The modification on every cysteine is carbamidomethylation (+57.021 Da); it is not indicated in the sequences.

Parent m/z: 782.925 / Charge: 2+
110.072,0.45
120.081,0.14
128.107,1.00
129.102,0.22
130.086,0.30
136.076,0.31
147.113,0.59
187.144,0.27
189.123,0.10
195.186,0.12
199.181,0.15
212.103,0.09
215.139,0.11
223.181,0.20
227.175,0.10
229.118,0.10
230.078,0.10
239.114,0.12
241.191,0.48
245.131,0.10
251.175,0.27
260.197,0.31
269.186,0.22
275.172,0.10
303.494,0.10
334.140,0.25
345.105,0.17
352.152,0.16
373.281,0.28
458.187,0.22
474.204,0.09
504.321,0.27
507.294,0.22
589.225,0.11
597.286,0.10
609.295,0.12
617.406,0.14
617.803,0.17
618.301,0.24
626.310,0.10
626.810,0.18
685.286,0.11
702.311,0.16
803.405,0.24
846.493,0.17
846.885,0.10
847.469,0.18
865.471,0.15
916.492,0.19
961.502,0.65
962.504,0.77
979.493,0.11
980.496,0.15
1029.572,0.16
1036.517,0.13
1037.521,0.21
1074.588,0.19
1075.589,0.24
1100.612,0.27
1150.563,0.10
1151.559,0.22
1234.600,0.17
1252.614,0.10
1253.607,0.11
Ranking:
1) TSYIALIHYLDGAK [near certain, 99%]
Modifications: none; Intensity explained: 24%; Bonds covered: 7 of 13; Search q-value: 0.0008; Protein match: Large ribosomal subunit protein uL2 (rplB, A0ABT6T984); Order not fixed by the main ion series: T1-Y3, H8-D11, G12-A13
Interpreted peaks:
147.113: y1+
110.072: imm(H)
136.076: imm(Y)
130.086: y1-NH3+
1100.612: y10+
334.140: b3-H2O+
803.405: y7+
129.102: y1-H2O+
916.492: y8+
352.152: b3+
1029.572: y9+
275.172: y3+

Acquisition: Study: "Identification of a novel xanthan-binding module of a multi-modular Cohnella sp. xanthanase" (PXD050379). The sample is from Cohnella sp. The proteins had been digested by trypsin. Note that the data were acquired on Q Exactive HF with HCD fragmentation.